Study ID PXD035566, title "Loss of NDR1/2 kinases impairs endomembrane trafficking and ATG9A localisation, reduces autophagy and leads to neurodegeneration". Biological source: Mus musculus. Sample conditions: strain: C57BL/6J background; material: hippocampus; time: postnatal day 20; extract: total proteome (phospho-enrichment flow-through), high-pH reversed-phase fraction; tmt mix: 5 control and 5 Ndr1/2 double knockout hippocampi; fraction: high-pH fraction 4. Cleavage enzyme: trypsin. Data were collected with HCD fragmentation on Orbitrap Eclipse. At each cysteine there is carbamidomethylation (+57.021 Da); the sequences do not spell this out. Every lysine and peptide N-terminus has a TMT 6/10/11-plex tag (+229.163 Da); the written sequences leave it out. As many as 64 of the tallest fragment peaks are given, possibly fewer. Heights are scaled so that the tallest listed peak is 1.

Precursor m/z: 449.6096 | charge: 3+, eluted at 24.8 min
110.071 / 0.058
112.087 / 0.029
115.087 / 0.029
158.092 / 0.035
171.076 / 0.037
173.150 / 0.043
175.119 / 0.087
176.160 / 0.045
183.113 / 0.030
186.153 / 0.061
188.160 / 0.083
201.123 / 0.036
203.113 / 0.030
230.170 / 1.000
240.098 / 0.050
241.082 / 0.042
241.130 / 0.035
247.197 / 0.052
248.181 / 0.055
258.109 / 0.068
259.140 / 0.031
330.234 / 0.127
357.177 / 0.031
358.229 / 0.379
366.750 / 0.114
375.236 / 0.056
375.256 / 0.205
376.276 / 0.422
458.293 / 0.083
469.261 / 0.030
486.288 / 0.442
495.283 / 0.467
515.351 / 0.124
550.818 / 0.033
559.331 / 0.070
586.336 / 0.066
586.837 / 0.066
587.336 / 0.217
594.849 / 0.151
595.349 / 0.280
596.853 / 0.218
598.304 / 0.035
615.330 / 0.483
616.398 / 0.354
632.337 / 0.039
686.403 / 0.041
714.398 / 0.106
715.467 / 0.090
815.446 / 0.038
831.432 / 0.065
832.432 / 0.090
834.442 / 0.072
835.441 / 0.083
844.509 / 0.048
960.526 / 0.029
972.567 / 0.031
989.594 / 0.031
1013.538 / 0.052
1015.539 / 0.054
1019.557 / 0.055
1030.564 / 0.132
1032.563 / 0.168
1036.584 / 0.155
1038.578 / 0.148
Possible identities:
- QQEVTRK | 0.99
Modified residues: only the fixed ones
Source protein: Nuclear distribution protein nudE-like 1 (Ndel1, Q9ERR1)
Protein positions: 187-193
Species: Mus musculus
Residues the ladder does not order: none
Fragment ions: immonium R-NH3 (112.087) | tag ion (230.170) | a1+ (330.234) | internal-QEV (357.177) | b1+ (358.229) | y4++ (366.750) | y1+ (376.276) | a2+ (458.293) | b2-NH3+ (469.261) | b2+ (486.288) | y2-NH3+ (515.351) | a3+ (587.336) | b3-NH3+ (598.304) | b3+ (615.330) | y3-NH3+ (616.398) | a4+ (686.403) | b4+ (714.398) | y4-NH3+ (715.467) | b5+ (815.446) | y5-NH3+ (844.509) | y6-NH3+ (972.567) | y6+ (989.594)